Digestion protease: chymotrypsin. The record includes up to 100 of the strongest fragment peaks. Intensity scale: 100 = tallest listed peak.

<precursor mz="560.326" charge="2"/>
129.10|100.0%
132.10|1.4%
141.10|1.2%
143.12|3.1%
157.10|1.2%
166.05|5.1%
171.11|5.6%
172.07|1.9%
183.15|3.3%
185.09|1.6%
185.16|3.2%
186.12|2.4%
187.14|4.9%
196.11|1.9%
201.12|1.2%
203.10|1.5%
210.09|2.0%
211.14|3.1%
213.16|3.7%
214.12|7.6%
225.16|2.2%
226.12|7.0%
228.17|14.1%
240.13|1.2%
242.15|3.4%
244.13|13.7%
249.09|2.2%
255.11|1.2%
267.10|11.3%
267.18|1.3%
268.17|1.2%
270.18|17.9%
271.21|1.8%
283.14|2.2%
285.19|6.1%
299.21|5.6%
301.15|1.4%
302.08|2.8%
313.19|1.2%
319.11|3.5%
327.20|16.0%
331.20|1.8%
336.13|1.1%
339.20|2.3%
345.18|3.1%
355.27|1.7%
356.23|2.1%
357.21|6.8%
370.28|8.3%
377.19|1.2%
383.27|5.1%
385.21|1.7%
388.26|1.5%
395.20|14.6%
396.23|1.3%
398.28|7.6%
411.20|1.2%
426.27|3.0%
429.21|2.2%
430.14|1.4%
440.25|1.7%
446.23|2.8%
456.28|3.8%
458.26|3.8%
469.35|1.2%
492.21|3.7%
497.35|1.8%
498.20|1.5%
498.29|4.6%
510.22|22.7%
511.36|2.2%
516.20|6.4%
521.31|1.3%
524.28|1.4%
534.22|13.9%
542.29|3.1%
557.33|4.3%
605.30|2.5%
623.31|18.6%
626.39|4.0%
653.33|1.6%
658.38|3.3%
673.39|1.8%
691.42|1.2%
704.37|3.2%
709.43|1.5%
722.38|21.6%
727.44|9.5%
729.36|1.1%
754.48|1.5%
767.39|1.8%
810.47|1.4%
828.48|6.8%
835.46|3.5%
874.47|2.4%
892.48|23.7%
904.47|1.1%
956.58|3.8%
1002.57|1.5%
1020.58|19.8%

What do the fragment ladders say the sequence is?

At charge 2+, a precursor m/z of 560.326 gives a neutral mass of 1118.637 Da.

For the y series, read from the C-terminus and start from water plus a proton (19.018):
y1 166.05: +147.03 = M(+15.99)
y2 267.10: +101.05 = T
y3 395.20: +128.10 = K
y4 510.22: +115.02 = D
y5 623.31: +113.09 = L/I
y6 722.38: +99.07 = V
y7 835.46: +113.08 = L/I
y8 892.48: +57.02 = G
y9 1020.58: +128.10 = K
From the last y ion to the whole peptide (MH+): 99.06 = V

b ions: N-terminus first, starting mass one proton (1.007):
b2 228.17: +227.16 = a gap that could be K + V
b3 285.19: +57.02 = G
b4 398.28: +113.09 = L/I
b5 497.35: +99.07 = V

Match = VKGIVIDKTM[Oxidation], mass (calc.) = 1118.637 Da. Telling L from I takes more than these masses.

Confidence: near certain
Ions assigned: 166.05 is y1; 203.10 is y2-CH4SO; 211.14 is b2-NH3; 228.17 is b2; 249.09 is y2-H2O; 267.10 is y2; 267.18 is b3-H2O; 268.17 is b3-NH3; 270.18 is int GIV; 285.19 is b3; 299.21 is int KGI; 331.20 is y3-CH4SO; 345.18 is int DKT; 357.21 is int IDK; 370.28 is a4; 377.19 is y3-H2O; 383.27 is int GIVI; 395.20 is y3; 398.28 is b4; 446.23 is y4-CH4SO; 456.28 is int VIDK; 458.26 is int IDKT; 469.35 is a5; 492.21 is y4-H2O; 497.35 is b5; 510.22 is y4; 605.30 is y5-H2O; 623.31 is y5; 658.38 is y6-CH4SO; 704.37 is y6-H2O; 722.38 is y6; 828.48 is y8-CH4SO; 835.46 is y7; 874.47 is y8-H2O; 892.48 is y8; 956.58 is y9-CH4SO; 1002.57 is y9-H2O; 1020.58 is y9